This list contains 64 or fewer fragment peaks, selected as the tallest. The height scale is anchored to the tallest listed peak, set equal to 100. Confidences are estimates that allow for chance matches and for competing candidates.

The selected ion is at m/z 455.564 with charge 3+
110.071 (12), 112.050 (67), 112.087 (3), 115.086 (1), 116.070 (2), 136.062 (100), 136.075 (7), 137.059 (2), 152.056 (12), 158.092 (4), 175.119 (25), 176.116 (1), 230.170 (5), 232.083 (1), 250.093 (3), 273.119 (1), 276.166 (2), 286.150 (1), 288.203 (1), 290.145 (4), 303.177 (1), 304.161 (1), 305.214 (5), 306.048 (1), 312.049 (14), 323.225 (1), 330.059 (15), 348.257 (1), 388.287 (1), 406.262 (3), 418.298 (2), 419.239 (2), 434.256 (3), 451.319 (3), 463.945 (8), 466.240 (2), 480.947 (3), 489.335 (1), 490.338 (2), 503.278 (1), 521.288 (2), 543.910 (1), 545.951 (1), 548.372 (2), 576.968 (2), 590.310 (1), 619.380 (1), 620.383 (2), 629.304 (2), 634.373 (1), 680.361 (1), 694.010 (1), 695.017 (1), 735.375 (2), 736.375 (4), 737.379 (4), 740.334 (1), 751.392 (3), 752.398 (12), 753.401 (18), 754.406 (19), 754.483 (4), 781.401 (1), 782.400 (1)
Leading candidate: [TMTpro]-ESSQYYQR
Certainty: high, 90%
Alternatives: none in contention
PTMs: a TMTpro tag on the N-terminus | Bonds covered: 6 of 7 | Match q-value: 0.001 | Protein match: Unconventional myosin-XVIIIb (MYO18B, Q8IUG5) | Position in protein: 2019-2026 | Taxon: Homo sapiens
Marked peaks: 112.087 -> immonium R-NH3, 136.075 -> immonium Y, 158.092 -> y_1-NH3, 175.119 -> y_1, 286.150 -> y_2-NH3, 303.177 -> y_2, 305.214 -> intact tag, 406.262 -> a_1, 434.256 -> b_1, 466.240 -> y_3, 503.278 -> b_2-H2O, 521.288 -> b_2, 590.310 -> b_3-H2O, 629.304 -> y_4, 736.375 -> b_4, 740.334 -> y_5-NH3

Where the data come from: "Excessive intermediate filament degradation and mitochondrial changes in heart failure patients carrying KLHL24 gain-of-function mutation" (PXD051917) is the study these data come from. This one is from Homo sapiens. The protease used was trypsin. Fragmentation by HCD; spectra measured on Orbitrap Exploris 480.